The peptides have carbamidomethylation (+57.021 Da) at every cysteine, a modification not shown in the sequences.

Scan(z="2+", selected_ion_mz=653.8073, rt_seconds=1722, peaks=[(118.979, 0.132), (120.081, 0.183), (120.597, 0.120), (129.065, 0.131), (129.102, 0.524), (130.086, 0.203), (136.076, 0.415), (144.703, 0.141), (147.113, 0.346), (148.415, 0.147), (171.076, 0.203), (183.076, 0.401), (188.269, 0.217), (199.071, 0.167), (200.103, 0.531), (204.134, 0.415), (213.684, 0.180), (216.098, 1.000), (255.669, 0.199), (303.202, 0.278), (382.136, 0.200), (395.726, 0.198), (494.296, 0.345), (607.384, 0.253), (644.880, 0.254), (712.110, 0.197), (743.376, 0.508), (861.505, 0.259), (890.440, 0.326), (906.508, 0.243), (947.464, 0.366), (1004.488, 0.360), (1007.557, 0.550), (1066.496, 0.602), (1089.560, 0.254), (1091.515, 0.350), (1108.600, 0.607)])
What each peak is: y1 +K at 147.113; y2 +G at 204.134; y3 +V at 303.202; y6 +YNY at 743.376; y7 +F at 890.440; y8 +G at 947.464; y9 +G at 1004.488; y10 +S at 1091.515; b2 +TN at 216.098; y1-H2O at 129.102; y1-NH3 at 130.086; b2-NH3 at 199.071; imm F at 120.081; imm Y at 136.076
Peptide call: TNSGGFYNYVGK
Estimated confidence: confident
Could also be: none
Chemical formula: C59H83N15O19; Calculated monoisotopic mass: 1305.5990 Da; Explained intensity: 46%; Cleavages seen: 8 of 11; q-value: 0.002; Protein match: Endonuclease/exonuclease/phosphatase (Fjoh_0074, A5FNW0)

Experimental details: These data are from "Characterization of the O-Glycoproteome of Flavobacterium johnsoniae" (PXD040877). Sample from Flavobacterium johnsoniae UW101. The proteins underwent trypsin digestion. The experiment used Orbitrap Fusion Lumos as its mass spectrometer.